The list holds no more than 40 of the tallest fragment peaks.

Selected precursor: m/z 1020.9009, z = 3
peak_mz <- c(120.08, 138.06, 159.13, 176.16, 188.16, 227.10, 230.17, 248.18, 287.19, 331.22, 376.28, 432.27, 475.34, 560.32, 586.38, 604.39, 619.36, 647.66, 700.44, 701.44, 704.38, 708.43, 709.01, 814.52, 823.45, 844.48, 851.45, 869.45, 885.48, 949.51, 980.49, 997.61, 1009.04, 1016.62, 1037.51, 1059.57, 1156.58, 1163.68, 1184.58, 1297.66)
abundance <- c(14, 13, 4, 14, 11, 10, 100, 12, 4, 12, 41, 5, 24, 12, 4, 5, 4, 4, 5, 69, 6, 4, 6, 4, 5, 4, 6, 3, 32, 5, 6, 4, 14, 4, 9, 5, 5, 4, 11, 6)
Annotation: tag ion at 230.17; y4 at 701.44; y1 at 376.28; b12²⁺ at 885.48; y2 at 475.34; F immonium at 120.08; b1 at 331.22; b3 at 560.32; b9 at 1184.58; internal PE at 227.10; b8 at 1037.51; b10 at 1297.66; b7 at 980.49; b6 at 851.45; b5 at 704.38; a6 at 823.45; b13²⁺ at 949.51; a9 at 1156.58; y3 at 604.39; b2 at 432.27; y7 at 1016.62; y5 at 814.52; y8 at 1163.68; y3-H2O at 586.38
Peptide: [TMT6plex]-TTQSGFEGFLK[TMT6plex]DQFTTLPEVK[TMT6plex] 99%
Monoisotopic mass: 3059.6788 Da
Explained intensity: 78%
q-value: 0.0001
From protein: Uricase (Uox, P25688)
Location: 165-185
Taxon: Mus musculus
Observed mass: 3059.681 Da
Order not shown by the fragments: S4-G5, K11-D12

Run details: This sample is of Mus musculus origin. Liver lysed in urea/CHAPS buffer, desalted, TMT-10-plex labelled; nano-UPLC (C18, 150 min gradient) on Q Exactive HF; search against mouse UniProt in ProteomeDiscoverer 2.2. Sample conditions: material: liver. The protease here was trypsin. Run on Q Exactive HF.